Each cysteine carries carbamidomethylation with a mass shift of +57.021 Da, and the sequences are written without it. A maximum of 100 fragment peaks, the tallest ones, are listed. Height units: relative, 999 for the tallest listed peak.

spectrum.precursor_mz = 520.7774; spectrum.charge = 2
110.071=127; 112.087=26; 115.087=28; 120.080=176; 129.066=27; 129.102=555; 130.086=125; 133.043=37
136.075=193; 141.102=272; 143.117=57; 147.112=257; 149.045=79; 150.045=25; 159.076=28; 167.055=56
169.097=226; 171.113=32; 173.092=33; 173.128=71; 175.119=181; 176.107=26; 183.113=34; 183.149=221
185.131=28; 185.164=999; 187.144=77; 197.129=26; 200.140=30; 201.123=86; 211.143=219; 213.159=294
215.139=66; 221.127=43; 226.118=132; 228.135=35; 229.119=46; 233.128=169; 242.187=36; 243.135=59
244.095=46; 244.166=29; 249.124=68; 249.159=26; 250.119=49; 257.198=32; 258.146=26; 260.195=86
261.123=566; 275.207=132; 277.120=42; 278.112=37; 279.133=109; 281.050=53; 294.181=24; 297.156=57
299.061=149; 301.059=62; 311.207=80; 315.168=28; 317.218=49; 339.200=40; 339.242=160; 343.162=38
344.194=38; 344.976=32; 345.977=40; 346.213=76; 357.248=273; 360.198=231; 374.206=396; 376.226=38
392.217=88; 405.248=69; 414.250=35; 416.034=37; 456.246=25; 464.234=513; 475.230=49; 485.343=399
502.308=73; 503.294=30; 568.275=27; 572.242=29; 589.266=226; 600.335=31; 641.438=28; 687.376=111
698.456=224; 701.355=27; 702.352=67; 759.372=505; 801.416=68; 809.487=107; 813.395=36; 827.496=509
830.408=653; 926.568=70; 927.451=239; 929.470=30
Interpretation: IPAGINDGQR
Confidence: 0.99
Close rivals: -
Modifications: none | Theoretical neutral mass: 1039.5411 Da | Error: -0.8 ppm | Explained intensity: 25% | Precursor neutral mass: 1039.540 Da | Order taken from the database: N6-D7, G8-Q9
Peak identities: 175.119: y1; 360.198: y3; 589.266: y5; 702.352: y6; 759.372: y7; 830.408: y8; 464.234: y9^2; 211.143: b2; 339.200: b4; 572.242: y5-17; 343.162: y6-17^2; 183.149: a2; 311.207: a4; 226.118: int(PAG); 112.087: immonium R-17
Probable second peptide in the scan: LVEGGVPIKK, charge 2, m/z 520.33; its peaks: 147.112: y1; 213.159: b2; 275.207: y2; 456.246: b5; 485.343: y4; 698.456: y7; 827.496: y8; 926.568: y9

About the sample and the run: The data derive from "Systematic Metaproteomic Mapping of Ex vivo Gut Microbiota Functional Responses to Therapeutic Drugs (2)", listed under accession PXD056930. Recorded for this sample: organism: human gut metagenome; material: feces (ex vivo cultured gut microbiota). The peptides result from digestion with trypsin. Instrument: Orbitrap Exploris 480, HCD.